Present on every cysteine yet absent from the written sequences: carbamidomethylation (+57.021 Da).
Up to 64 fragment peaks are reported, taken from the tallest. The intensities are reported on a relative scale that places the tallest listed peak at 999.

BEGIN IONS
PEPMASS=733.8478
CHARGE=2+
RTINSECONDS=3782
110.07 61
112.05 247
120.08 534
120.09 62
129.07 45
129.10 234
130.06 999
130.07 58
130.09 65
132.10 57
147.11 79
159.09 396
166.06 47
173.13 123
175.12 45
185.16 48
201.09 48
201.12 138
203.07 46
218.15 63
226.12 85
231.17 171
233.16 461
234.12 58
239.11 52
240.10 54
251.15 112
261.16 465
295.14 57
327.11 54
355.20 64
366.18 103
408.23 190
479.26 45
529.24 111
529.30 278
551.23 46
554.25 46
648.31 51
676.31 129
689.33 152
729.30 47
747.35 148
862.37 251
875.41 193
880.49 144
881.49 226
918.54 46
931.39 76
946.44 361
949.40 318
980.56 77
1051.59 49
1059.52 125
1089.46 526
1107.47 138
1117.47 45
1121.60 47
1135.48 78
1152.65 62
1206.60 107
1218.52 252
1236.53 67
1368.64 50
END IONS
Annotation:
132.10: y1 +L
231.17: y2 +V
251.15: b2 +LH
366.18: b3 +D
529.24: b4 +Y
676.31: b5 +F
747.35: b6 +A
862.37: b7 +D
949.40: b8 +S
1135.48: b9 +W
1236.53: b10 +T
931.39: b8-H2O
1117.47: b9-H2O
1218.52: b10-H2O
648.31: a5
110.07: H immonium
120.08: F immonium
159.09: W immonium
Best candidate: LHDYFADSWTVL - 0.99
Calculated mass: 1465.6878 Da; Intensity explained: 31%; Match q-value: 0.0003; Termini: one end was not made by the enzyme

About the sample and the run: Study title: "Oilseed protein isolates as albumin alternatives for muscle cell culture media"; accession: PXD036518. Sample details: organism: Brassica napus; material: rapeseed protein isolate; extract: alkaline extraction, acid precipitation, soluble at pH 7.2, ultrafiltration 3 kDa. Digestion enzyme: trypsin. Acquisition: HCD on Orbitrap Exploris 480.